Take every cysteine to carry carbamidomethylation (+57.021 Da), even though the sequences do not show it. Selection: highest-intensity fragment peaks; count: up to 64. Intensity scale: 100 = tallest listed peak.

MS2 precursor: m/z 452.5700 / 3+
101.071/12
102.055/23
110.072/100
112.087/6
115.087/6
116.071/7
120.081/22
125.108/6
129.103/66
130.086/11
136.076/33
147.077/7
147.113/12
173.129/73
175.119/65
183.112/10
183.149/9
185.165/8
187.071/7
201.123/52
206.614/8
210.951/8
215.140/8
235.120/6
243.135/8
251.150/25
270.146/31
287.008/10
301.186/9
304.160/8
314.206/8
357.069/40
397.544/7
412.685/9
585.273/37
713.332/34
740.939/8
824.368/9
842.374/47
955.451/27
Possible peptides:
#1 LSSLLEQGSHER: 99%
Mods: none
Calculated mass: 1354.6841 Da
Share of listed intensity explained: 64%
Protein match: Zinc finger and BTB domain-containing protein 21 (ZBTB21, Q9ULJ3)
Location: 731-742
Measured neutral mass: 1354.688 Da
Residues whose order the peaks leave open: L1-S2, S3-L4, G8-H10
Peak identities:
101.07 imm Q
102.06 imm E
110.07 imm H
112.09 imm R-17
173.13 a2
175.12 y1
183.11 b2-18
201.12 b2
215.14 int(LE-28)
243.14 int(LE)
270.15 b3-18
304.16 y2
314.21 int(SLL)
412.69 y7-18^2
585.27 y5
713.33 y6
824.37 y7-18
842.37 y7
955.45 y8

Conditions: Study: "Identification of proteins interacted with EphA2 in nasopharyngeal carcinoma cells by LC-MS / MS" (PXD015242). Derived from Homo sapiens. Experimental condition: strain: 5-8F nasopharyngeal carcinoma cell line; material: cell lysate; health: nasopharyngeal carcinoma; extract: anti-EphA2 co-immunoprecipitate, SDS-PAGE in-gel tryptic digest. The digesting enzyme was trypsin. Measured on Q Exactive (HCD).